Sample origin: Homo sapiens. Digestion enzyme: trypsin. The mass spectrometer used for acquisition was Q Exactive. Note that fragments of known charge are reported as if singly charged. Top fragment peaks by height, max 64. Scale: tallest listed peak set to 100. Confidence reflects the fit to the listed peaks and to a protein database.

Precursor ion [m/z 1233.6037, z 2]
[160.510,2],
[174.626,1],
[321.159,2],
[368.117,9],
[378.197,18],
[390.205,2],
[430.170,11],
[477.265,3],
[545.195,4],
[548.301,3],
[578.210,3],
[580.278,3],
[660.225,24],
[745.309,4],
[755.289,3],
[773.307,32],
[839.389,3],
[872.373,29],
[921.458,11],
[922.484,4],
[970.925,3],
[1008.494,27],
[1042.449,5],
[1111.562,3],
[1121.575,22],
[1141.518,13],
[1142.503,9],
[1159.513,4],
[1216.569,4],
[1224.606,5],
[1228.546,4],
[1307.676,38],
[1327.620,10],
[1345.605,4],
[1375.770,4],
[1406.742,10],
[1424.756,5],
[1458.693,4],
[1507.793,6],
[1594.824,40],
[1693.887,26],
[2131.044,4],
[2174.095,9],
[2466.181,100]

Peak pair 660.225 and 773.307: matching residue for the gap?
The spacing of 113.082 matches leucine or isoleucine (L/I), whose residue mass is 113.084.

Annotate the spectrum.
368.117: int(HDD); 378.197: y4; 430.170: b3; 477.265: y5; 545.195: b4; 548.301: y6; 660.225: b5; 745.309: a6; 755.289: b6-H2O; 773.307: b6; 872.373: b7; 921.458: y10; 1008.494: y11; 1042.449: b9-H2O; 1121.575: y12; 1141.518: b10-H2O; 1159.513: b10; 1224.606: precursor-H2O^2; 1228.546: b11-H2O; 1307.676: y14; 1327.620: b12-H2O; 1406.742: y15; 1458.693: b13; 1507.793: y16; 1594.824: y17; 1693.887: y18; 2174.095: y22; 2466.181: precursor

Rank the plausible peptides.
YEHDDIVSTVSVLSSGTQAVSGSK, 99%

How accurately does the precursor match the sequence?
Calc. m/z 1233.6034, error +0.3 ppm.